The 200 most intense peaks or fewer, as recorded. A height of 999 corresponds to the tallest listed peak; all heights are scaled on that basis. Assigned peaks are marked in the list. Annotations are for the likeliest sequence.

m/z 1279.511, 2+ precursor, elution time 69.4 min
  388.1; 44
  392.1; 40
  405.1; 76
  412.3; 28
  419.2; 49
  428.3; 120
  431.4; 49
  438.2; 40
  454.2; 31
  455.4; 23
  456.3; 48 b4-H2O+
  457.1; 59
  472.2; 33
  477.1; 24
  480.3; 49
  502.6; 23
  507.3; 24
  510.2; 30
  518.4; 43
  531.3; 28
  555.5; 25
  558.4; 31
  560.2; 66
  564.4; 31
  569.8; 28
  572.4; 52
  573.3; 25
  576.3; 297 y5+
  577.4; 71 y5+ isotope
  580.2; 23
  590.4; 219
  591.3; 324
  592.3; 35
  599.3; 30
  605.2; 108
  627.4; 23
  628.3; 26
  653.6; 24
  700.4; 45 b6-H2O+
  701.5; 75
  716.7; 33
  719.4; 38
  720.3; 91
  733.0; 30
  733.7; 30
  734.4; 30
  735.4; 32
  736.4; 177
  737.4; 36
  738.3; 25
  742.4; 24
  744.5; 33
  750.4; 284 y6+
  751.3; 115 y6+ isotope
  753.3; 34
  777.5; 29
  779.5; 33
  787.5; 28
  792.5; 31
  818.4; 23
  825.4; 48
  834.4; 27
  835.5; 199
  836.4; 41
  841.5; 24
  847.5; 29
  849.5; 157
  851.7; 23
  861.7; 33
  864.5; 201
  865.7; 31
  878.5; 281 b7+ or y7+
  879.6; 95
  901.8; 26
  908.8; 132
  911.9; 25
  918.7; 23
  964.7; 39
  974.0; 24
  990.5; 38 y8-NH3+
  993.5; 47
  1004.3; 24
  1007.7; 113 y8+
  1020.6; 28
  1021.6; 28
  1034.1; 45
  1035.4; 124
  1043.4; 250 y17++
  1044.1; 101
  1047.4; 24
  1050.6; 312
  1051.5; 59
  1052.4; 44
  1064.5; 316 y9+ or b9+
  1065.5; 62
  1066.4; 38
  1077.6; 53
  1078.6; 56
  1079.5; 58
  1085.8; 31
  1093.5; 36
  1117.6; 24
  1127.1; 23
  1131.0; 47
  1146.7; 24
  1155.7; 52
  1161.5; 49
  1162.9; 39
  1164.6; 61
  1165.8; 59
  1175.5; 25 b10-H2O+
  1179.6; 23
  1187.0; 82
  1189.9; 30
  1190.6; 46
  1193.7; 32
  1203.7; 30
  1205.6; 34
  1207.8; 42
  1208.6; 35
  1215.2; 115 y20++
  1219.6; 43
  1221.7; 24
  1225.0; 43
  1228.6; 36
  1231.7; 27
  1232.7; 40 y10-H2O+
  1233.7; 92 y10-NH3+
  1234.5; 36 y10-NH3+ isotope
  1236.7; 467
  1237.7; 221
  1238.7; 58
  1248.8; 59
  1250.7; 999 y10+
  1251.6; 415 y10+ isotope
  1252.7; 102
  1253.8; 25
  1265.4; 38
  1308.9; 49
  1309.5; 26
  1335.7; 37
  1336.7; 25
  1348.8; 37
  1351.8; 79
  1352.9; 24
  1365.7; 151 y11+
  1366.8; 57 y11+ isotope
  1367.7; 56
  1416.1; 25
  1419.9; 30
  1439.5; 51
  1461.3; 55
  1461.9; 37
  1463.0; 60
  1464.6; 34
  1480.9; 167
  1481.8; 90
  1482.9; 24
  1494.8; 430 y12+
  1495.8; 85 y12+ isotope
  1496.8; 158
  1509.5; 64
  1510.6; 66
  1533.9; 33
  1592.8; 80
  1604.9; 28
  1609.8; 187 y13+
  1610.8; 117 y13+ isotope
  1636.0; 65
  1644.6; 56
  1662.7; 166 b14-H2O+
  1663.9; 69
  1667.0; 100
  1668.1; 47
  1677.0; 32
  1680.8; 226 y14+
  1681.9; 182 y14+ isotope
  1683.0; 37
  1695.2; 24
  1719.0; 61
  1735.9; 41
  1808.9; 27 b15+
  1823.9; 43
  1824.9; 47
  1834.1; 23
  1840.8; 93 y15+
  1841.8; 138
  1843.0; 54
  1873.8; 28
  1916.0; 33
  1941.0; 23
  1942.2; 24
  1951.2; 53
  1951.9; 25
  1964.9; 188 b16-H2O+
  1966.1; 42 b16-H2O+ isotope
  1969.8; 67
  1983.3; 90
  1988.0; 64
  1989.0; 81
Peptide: ETGWPFC[Carbamidomethyl]ADEDWGEKC[Propionamide]PSGC[Carbamidomethyl]R, 90%
Modified residues: carbamidomethylation on C7, propionamide on C16 and carbamidomethylation on C20
Calculated monoisotopic mass: 2557.0097 Da
Share of listed intensity explained: 37%
Bonds covered: 11 of 20
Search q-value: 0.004
Precursor neutral mass: 2557.007 Da
Order not shown by the fragments: T2-W4, P5-F6, W12-G13, E14-K15, P17-R21

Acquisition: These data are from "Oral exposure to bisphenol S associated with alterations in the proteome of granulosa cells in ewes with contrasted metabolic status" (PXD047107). The material is from Ovis aries. The sample: strain: Ile-de-France; material: granulosa cells from preovulatory follicles; fraction: gel band 3. The peptides come from proteins digested with trypsin. The instrument in this experiment was LTQ Orbitrap Velos. Fragment m/z values are accurate only to about 0.5.